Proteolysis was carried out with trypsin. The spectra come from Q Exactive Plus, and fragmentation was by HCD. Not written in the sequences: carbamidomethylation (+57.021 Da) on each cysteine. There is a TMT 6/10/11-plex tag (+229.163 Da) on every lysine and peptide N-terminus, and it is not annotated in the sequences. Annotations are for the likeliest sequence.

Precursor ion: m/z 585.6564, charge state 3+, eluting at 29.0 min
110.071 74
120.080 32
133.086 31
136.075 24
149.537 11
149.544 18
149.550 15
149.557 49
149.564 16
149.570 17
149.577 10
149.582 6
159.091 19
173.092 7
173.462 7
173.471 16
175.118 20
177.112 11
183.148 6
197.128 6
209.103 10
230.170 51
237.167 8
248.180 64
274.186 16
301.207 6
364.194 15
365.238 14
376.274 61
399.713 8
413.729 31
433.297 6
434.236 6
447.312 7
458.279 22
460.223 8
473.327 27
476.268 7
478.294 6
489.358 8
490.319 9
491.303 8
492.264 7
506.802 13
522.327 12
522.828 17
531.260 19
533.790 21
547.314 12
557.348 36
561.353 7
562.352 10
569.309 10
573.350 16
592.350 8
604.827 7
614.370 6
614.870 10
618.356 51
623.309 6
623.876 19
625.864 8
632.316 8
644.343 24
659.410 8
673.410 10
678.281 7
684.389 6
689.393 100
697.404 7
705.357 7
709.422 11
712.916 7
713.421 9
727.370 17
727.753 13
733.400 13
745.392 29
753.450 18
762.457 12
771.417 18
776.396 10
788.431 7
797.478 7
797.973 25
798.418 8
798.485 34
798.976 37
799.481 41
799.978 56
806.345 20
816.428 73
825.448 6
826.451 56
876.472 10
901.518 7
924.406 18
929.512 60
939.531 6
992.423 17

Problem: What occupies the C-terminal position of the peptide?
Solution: R (arginine).

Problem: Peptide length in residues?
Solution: Residue count: 15.

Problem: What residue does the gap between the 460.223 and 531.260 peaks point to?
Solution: The step is 71.037; alanine (A) has residue mass 71.037 and matches it.

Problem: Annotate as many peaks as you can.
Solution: y1 +R 175.118; y4 +TAS 434.236; y5 +L 547.314; y6 +A 618.356; y7 +A 689.393; y8 +H 826.451; y8++ 413.729; y9 +I 939.531; b2 +N[Deamidated]D 460.223; b3 +A 531.260; b4 +L 644.343; b5 +T 745.392; b6 +A 816.428; b7 +I 929.512; b8++ +H 533.790; b9++ +A 569.309; b10++ +A 604.827; b6-H2O 798.418; a6 788.431; a7 901.518; imm H 110.071; cleaved tag 230.170

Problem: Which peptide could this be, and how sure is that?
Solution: N[Deamidated]DALTAIHAALTASR
Confidence: 0.98

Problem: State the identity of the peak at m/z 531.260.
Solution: Peak at m/z 531.260, assigned b3: the first 3 residues (NDA), charge 1+.